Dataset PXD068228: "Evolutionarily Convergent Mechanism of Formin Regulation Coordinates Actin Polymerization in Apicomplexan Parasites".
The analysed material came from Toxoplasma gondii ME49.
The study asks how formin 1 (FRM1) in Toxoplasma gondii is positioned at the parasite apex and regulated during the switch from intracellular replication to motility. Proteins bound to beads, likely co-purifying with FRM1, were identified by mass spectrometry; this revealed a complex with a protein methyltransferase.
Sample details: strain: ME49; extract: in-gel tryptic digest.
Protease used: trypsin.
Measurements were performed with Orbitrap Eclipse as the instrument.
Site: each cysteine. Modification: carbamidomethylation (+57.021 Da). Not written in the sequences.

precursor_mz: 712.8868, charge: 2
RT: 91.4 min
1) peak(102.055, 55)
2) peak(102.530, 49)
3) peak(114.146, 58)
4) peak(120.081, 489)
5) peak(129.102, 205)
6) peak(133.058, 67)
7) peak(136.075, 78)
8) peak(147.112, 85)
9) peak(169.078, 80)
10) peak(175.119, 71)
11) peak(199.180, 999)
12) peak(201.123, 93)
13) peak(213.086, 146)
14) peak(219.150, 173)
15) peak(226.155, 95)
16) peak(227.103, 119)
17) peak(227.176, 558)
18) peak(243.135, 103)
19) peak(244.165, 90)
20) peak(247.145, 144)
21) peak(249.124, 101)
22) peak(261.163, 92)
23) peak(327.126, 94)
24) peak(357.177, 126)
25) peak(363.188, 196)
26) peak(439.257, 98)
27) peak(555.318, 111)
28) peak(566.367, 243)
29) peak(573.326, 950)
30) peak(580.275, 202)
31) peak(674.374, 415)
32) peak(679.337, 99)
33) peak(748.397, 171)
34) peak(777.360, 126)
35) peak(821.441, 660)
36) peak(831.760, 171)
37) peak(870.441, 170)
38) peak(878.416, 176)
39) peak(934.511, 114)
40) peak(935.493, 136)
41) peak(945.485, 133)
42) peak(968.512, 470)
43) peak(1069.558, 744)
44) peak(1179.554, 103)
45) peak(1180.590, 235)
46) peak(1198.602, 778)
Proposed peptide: LLETFFTPLSEK
Probability: 99%
Other contenders: none close
Calculated monoisotopic mass: 1423.7599 Da
Error: -0.6 ppm
Backbone bonds with an ion: 8 of 11
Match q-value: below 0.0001
From protein: Thioredoxin, putative (TGME49_216510, S8EQ99)
Location: 396-407
Taxon: Toxoplasma gondii
Explained peaks: 102.055 immonium E, 120.081 immonium F, 129.102 y_1-18, 147.112 y_1, 199.180 a_2, 201.123 internal LS, 227.176 b_2, 243.135 internal LE, 249.124 internal TF, 363.188 y_3, 439.257 b_4-18, 555.318 y_5-18, 573.326 y_5, 674.374 y_6, 821.441 y_7, 968.512 y_8, 1069.558 y_9, 1180.590 y_10-18, 1198.602 y_10